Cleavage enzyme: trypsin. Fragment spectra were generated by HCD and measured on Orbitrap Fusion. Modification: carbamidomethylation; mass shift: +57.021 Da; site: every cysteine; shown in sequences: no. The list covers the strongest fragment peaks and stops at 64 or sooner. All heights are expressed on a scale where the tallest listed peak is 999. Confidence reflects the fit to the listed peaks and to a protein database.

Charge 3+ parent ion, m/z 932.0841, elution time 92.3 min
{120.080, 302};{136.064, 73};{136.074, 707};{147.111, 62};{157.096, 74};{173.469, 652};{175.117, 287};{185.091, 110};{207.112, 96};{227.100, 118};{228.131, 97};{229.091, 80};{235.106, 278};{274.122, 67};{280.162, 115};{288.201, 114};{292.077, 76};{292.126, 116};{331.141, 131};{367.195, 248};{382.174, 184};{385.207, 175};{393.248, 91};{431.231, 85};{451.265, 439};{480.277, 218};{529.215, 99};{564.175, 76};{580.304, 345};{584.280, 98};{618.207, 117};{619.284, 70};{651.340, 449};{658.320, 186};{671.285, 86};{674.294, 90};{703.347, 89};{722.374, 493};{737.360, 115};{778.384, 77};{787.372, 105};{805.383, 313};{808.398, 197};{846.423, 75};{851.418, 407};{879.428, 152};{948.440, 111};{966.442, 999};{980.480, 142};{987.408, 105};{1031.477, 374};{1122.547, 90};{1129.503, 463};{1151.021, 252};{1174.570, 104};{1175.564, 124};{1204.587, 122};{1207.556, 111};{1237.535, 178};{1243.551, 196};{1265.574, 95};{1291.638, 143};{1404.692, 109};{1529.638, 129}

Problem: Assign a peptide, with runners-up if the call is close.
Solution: SPLSICFPEYAGDNNYDEAAEYIR
Estimated confidence: firm

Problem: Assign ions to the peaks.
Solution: 120.080: F immonium; 136.074: Y immonium; 157.096: a2; 175.117: y1; 185.091: b2; 207.112: int YA-28; 227.100: int PE; 229.091: int NN; 235.106: int YA; 280.162: b3-18; 288.201: y2; 292.126: int YAG; 367.195: b4-18; 385.207: b4; 451.265: y3; 480.277: b5-18; 580.304: y4; 651.340: y5; 658.320: b6; 722.374: y6; 787.372: b7-18; 805.383: b7; 851.418: y7; 948.440: y8-18; 966.442: y8; 1031.477: b9; 1129.503: y9; 1243.551: y10; 1265.574: b11; 1529.638: y13

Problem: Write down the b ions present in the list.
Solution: b2, b4, b6, b7, b9 and b11.

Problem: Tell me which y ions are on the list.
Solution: y1, y2, y3, y4, y5, y6, y7, y8, y9, y10 and y13.

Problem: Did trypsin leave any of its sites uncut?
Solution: The peptide contains none.